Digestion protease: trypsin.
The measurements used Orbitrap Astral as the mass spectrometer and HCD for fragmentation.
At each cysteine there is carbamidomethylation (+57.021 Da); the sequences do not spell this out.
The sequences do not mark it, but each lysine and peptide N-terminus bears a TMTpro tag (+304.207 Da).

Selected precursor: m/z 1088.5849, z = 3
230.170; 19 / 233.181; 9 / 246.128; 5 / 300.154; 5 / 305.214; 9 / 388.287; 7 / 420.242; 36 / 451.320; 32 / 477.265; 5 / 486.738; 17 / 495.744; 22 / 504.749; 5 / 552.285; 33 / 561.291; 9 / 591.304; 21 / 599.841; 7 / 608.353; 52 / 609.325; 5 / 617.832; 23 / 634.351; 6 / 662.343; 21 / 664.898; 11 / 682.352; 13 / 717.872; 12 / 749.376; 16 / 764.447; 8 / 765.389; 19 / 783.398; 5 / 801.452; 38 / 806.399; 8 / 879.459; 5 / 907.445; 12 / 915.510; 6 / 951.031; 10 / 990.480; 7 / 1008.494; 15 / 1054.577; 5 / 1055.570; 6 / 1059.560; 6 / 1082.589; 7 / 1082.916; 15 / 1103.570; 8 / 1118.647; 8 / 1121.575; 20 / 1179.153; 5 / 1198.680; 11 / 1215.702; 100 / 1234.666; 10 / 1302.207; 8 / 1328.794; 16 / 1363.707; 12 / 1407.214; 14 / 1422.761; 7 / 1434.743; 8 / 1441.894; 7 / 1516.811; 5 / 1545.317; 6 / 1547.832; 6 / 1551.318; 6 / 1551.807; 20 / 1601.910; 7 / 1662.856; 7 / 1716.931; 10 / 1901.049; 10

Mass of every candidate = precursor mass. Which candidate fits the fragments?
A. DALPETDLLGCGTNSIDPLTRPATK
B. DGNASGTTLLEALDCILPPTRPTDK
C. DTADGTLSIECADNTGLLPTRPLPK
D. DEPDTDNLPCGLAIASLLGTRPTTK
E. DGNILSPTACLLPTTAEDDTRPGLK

B
Matched fragment ions of the b and y series: 4 for A, 30 for B, 4 for C, 4 for D and 6 for E.

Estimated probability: 99%
Explained peaks: y1 451.320 | y4 764.447 | y7 1118.647 | y8 1215.702 | y8^2+ 608.353 | y9 1328.794 | y9^2+ 664.898 | y11 1601.910 | y11^2+ 801.452 | y12 1716.931 | y13^2+ 915.510 | y14 1901.049 | y14^2+ 951.031 | y18^2+ 1179.153 | y24^2+ 1422.761 | b1 420.242 | b2 477.265 | b3 591.304 | b4 662.343 | b5 749.376 | b6 806.399 | b7 907.445 | b8 1008.494 | b9 1121.575 | b10 1234.666 | b11 1363.707 | b12 1434.743 | b13 1547.832 | b14 1662.856 | b24^2+ 1407.214 | y8-17 1198.680 | y8-17^2+ 599.841 | b8-18 990.480 | b9-18 1103.570 | a4 634.351 | parent-18^3+ 1082.589 | parent-17^3+ 1082.916 | internal ALD 300.154 | cleaved tag 305.214